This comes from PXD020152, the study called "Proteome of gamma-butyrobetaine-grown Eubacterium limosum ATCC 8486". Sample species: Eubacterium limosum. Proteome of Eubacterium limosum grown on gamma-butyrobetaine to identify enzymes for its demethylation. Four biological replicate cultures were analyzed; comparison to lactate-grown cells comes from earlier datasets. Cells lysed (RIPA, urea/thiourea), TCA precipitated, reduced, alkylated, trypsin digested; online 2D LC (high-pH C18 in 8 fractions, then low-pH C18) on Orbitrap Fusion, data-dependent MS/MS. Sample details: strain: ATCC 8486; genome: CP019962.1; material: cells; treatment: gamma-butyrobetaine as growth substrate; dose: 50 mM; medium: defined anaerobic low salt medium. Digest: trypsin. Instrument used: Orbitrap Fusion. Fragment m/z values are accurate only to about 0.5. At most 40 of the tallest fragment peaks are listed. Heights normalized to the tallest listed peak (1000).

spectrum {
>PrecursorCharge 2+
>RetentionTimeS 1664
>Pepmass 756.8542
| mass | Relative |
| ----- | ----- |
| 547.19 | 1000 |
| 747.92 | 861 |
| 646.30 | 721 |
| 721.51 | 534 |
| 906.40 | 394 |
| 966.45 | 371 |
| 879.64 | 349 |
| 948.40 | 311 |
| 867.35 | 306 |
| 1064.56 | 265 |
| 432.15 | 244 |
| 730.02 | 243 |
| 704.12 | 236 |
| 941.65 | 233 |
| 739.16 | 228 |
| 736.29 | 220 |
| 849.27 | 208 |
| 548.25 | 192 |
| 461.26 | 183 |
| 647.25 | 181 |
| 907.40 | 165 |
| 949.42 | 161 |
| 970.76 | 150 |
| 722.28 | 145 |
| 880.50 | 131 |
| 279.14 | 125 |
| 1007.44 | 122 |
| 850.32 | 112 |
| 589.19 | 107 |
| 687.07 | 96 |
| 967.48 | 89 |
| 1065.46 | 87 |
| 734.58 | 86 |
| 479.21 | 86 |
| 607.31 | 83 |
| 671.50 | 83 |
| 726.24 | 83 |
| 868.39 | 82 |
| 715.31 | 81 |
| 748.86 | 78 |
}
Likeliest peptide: MTDTGTFIVN[Deamidated]GAER [0.85]; alternatively anything else [0.15]
Mods: deamidation on N10 | Elemental formula: C63H101N17O24S | Bonds covered: 6 of 13 | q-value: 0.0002 | From protein: DNA-directed RNA polymerase subunit beta (rpoB, A0AAC9W5P9) | Protein positions: 118-131 | Precursor neutral mass: 1511.694 Da | Order taken from the database: M1-T4, F7-I8, G11-R14
Peak annotations: y_4 (432.15); y_5 +N[Deamidated] (547.19); y_6 +V (646.30); y_8 +FI (906.40); y_9 +T (1007.44); y_10 +G (1064.56); b_6 (607.31); b_8 +FI (867.35); b_9 +V (966.45); b_6-H2O (589.19); b_7-H2O (736.29); b_8-H2O (849.27); b_9-H2O (948.40); a_7 (726.24); precursor-H2O^2 (747.92); y_5 13C (548.25); y_6 13C (647.25); b_8-H2O 13C (850.32); b_8 13C (868.39); y_8 13C (907.40); b_9-H2O 13C (949.42); b_9 13C (967.48); y_10 13C (1065.46)